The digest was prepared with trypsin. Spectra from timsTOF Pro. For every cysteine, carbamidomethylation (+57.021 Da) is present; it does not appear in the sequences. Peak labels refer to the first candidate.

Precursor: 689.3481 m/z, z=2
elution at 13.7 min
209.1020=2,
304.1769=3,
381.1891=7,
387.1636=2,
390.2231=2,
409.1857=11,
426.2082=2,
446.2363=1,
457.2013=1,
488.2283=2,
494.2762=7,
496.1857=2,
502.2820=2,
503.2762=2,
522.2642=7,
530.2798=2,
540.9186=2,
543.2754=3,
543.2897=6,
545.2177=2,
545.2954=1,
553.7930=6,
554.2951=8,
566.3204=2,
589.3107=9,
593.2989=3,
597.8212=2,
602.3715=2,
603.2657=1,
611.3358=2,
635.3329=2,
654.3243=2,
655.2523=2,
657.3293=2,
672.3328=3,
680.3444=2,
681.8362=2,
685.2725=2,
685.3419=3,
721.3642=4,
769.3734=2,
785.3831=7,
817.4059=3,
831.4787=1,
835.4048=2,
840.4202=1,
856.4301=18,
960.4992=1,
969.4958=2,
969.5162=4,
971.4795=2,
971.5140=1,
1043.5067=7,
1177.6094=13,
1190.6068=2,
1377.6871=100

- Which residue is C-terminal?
  That is arginine (R).

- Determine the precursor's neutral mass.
  A neutral mass of 1376.682 Da follows from (m/z − 1.00728) × 2.

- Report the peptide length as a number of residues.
  13 residues in total.

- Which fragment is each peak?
  y4 at 446.2363, y5 +P at 543.2897, y6 +N at 657.3293, y7 +Q at 785.3831, y8 +A at 856.4301, y9 +L at 969.5162, y10^2 +H at 553.7930, y11 +A at 1177.6094, y11^2 at 589.3107, b4 at 409.1857, b5 +L at 522.2642, b6 +A at 593.2989, b7 +Q at 721.3642, b8 +N at 835.4048, b8-H2O at 817.4059, b10-H2O at 971.4795, a4 at 381.1891, a5 at 494.2762, prec-H2O^2 at 680.3444, prec at 1377.6871, y10^2+i at 554.2951

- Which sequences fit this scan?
  AEAHLAQNPGDVR [high, 99%]

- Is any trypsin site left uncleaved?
  None present.

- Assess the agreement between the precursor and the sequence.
  Calculation gives m/z 689.3471, hence an error of +1.4 ppm.